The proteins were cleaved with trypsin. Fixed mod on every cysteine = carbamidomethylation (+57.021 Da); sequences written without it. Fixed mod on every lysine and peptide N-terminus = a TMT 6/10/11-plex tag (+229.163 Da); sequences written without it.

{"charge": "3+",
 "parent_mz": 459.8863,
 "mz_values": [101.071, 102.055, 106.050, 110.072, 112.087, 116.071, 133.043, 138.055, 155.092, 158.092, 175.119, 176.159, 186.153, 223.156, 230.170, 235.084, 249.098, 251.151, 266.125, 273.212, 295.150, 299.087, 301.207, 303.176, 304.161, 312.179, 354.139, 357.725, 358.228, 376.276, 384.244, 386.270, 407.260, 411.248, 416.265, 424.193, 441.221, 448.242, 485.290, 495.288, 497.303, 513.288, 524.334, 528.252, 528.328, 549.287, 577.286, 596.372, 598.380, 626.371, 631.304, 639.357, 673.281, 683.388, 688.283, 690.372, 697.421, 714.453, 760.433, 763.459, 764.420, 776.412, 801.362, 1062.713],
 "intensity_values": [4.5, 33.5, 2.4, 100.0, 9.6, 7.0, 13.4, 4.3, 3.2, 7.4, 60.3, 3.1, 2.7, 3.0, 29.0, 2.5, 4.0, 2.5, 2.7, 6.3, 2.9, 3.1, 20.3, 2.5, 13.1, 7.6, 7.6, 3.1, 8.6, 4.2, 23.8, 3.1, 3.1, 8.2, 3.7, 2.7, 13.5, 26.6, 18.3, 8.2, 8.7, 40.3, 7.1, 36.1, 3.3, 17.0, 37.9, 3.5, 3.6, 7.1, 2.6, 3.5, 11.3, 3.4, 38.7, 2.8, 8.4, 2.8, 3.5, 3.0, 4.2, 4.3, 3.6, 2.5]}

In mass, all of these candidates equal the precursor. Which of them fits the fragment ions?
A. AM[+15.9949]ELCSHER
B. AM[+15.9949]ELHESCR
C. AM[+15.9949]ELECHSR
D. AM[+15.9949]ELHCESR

Choice A (AM[+15.9949]ELCSHER). Matching b and y ions: 10 for A, 7 for B, 7 for C and 7 for D.

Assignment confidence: 99%
Assigned peaks:
110.072,imm H
175.119,y1
513.288,b3-CH4SO
688.283,y5
577.286,b3
528.252,y4
102.055,imm E
230.170,intact tag
448.242,b2
384.244,b2-CH4SO
301.207,b1
549.287,a3
441.221,y3
133.043,imm C(cam)
304.161,y2
112.087,imm R-NH3
354.139,int SHE
158.092,y1-NH3
626.371,b4-CH4SO
273.212,a1
801.362,y6
690.372,b4
424.193,y3-NH3